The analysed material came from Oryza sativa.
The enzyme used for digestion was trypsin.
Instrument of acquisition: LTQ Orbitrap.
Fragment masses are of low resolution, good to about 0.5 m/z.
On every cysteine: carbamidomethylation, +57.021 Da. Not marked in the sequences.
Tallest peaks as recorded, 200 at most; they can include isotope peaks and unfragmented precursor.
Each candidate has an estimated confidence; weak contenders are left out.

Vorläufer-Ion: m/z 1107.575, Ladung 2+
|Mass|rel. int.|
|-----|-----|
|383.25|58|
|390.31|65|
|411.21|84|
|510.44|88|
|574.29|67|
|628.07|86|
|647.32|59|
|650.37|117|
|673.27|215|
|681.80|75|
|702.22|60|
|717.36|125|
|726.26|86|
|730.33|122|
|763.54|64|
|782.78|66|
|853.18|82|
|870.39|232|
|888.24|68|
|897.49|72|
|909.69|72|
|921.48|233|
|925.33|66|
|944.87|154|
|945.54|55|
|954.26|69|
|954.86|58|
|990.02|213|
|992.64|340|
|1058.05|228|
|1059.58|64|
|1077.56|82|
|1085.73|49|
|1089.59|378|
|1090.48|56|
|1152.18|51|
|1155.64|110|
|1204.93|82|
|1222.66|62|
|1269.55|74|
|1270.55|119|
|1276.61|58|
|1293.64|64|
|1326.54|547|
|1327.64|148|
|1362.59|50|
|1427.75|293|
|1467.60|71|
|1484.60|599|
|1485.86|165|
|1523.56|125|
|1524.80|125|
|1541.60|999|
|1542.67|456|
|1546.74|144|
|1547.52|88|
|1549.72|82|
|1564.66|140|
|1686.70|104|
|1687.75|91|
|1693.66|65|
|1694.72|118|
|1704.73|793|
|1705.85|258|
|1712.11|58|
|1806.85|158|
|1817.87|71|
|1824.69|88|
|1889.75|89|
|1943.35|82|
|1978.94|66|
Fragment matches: 390.31 -> y4, 650.37 -> y6, 763.54 -> y7, 921.48 -> y9, 992.64 -> y10, 1155.64 -> y11, 1269.55 -> y12, 1326.54 -> y13, 1427.75 -> y14, 1484.60 -> y15, 1541.60 -> y16, 1704.73 -> y17, 853.18 -> y17++, 1817.87 -> y18, 909.69 -> y18++, 944.87 -> y19++, 1058.05 -> y21++, 510.44 -> b5, 673.27 -> b6, 730.33 -> b7, 888.24 -> b9, 1059.58 -> b11, 1222.66 -> b12, 1293.64 -> b13, 1564.66 -> b16, 1824.69 -> b18, 1467.60 -> y15-NH3, 1523.56 -> y16-H2O, 1686.70 -> y17-H2O, 870.39 -> b9-H2O, 1276.61 -> b13-NH3, 1362.59 -> b14-H2O, 1546.74 -> b16-H2O, 1693.66 -> b17-H2O, 1694.72 -> b17-NH3, 1806.85 -> b18-H2O, 1978.94 -> b20-H2O, 702.22 -> a7, 1327.64 -> y13 13C, 1542.67 -> y16 13C, 1687.75 -> y17-H2O 13C, 1705.85 -> y17 13C
Peptide call: VPEALYGGTGNYASALFLTAAK (confidence 0.99)
Mods: none | Theoretical neutral mass: 2213.1368 Da | Share of listed intensity explained: 74% | Cleavages seen: 15 of 21 | Residues the ladder does not order: P2-E3, S14-A15, F17-L18, T19-K22